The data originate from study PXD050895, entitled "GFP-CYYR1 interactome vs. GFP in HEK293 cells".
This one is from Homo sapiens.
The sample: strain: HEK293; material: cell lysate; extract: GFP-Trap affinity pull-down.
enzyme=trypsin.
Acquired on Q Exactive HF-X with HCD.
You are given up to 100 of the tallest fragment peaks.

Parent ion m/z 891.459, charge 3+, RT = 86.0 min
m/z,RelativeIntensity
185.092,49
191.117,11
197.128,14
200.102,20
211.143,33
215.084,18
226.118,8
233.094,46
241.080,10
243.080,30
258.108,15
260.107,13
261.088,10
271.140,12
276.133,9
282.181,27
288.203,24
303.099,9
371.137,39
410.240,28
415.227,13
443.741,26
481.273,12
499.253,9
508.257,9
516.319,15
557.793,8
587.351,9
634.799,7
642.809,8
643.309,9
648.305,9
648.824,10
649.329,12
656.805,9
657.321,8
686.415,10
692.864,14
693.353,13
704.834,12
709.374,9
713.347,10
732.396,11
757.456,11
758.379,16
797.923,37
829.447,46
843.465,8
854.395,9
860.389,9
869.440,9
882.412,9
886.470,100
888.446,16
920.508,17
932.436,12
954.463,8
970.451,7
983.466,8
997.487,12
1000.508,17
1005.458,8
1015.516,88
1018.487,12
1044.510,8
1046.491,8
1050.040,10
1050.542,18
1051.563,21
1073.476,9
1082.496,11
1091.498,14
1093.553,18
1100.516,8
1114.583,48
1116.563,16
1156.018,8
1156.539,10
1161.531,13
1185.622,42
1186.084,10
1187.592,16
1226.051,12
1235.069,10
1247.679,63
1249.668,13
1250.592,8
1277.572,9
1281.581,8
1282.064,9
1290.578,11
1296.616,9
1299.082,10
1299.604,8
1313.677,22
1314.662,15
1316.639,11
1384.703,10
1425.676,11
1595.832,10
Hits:
1. AFQAHKEENWALPVMYAVALDLR	good
PTMs: none; Molecular formula: C123H186N32O33S; Intensity explained: 14%; Bond coverage: 9 of 22; Order not fixed by the main ion series: A1-A11, P13-V14, L20-D21, L22-R23
Annotated peaks:
ion	m/z
y(11)	1247.679
y(2)	288.203
y(9)	1051.563
y(18)-H2O^2	1050.542
y(8)	920.508
y(4)	516.319
b(12)-NH3^2	704.834
a(2)	191.117
b(12)	1425.676
y(7)	757.456
b(12)^2	713.347
y(6)	686.415
y(5)	587.351
b(11)^2	656.805